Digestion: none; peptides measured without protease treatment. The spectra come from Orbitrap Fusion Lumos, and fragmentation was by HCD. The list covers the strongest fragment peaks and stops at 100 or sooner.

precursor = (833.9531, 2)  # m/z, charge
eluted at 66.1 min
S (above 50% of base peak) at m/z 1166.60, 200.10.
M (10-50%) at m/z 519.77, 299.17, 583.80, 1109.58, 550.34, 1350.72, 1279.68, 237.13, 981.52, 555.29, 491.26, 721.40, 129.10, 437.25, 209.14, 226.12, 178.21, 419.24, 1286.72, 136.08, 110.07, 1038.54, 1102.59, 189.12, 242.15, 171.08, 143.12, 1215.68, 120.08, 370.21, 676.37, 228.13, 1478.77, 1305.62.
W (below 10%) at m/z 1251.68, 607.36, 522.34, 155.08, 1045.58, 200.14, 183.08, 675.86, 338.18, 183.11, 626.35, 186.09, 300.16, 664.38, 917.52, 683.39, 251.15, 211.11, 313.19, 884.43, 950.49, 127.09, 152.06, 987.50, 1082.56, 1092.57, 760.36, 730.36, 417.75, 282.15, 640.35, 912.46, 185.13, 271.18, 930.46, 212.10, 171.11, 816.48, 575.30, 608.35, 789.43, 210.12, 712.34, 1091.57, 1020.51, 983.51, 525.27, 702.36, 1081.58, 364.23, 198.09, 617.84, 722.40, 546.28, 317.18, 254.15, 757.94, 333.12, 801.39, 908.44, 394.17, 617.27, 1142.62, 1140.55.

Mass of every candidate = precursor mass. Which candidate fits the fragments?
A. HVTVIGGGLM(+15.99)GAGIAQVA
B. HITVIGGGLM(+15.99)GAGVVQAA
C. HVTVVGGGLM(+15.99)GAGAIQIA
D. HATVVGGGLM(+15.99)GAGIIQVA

Selected: A, HVTVIGGGLM(+15.99)GAGIAQVA. Ion types: b and y; matched: 23 for A, 4 for B, 4 for C and 8 for D.

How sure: very strong
Peak annotations:
189.12	y2
317.18	y3
237.13	b2
338.18	b3
437.25	b4
550.34	b5
607.36	b6
664.38	b7
721.40	b8
417.75	b9^2+
981.52	b10
491.26	b10^2+
1038.54	b11
519.77	b11^2+
1109.58	b12
555.29	b12^2+
1166.60	b13
583.80	b13^2+
1279.68	b14
640.35	b14^2+
1350.72	b15
675.86	b15^2+
789.43	b17^2+
171.11	y2-H2O
299.17	y3-H2O
300.16	y3-NH3
370.21	y4-H2O
419.24	b4-H2O
816.48	b9-H2O
917.52	b10-CH4SO
1045.58	b12-CH4SO
1091.57	b12-H2O
546.28	b12-H2O^2+
1215.68	b14-CH4SO
1286.72	b15-CH4SO
209.14	a2
522.34	a5
1081.58	a12
1251.68	a14
185.13	internal IA
186.09	internal GAG
200.10	internal AQ
200.14	internal QV-CO
228.13	internal QV
242.15	internal AGI
313.19	internal IAQ
333.12	internal M(+15.99)GAG
110.07	immonium H
676.37	b15^2+ 13C
1092.57	b12-H2O 13C